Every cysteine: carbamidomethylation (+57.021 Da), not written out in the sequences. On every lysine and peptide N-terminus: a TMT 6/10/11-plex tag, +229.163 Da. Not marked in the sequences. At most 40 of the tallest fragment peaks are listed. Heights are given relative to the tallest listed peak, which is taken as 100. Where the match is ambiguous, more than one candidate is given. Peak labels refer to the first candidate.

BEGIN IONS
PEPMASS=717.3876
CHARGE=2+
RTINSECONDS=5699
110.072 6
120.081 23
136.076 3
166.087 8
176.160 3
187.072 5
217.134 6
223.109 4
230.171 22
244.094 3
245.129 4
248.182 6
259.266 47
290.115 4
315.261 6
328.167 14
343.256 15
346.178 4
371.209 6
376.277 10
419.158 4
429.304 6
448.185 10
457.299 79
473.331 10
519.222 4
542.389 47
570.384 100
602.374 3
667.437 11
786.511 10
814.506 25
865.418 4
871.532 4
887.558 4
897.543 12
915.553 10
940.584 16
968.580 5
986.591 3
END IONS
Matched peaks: 166.087 (y1) | 223.109 (y2) | 448.185 (y5) | 519.222 (y6) | 343.256 (b1) | 457.299 (b2) | 570.384 (b3) | 667.437 (b4) | 814.506 (b5) | 915.553 (b6) | 986.591 (b7) | 897.543 (b6-H2O) | 968.580 (b7-H2O) | 315.261 (a1) | 429.304 (a2) | 542.389 (a3) | 786.511 (a5) | 887.558 (a6) | 217.134 (int(PF-CO)) | 245.129 (int(PF)) | 328.167 (int(PFT-H2O)) | 346.178 (int(PFT)) | 120.081 (imm. F) | 230.171 (cleaved tag)
Call: LNIPFTAGE(-h2o)GGF
Confidence in the match: 0.85
Elemental formula: C65[13C]4H101N14[15N]O18; Calculated mass: 1432.7554 Da; Precursor mass error: +3.7 ppm; Matched intensity: 77%; Bonds covered: 9 of 11; From protein: Protein YxeE (yxeE, P54944); Location: 110-121; Precursor neutral mass: 1432.761 Da

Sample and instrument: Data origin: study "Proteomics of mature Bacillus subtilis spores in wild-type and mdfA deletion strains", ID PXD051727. Material from Bacillus subtilis PY79 was analysed. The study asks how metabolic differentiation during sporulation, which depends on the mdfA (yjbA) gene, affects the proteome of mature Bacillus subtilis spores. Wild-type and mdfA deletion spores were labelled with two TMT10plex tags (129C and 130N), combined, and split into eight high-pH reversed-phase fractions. Proteins were subjected to digestion with trypsin. Instrument of acquisition: Orbitrap Fusion.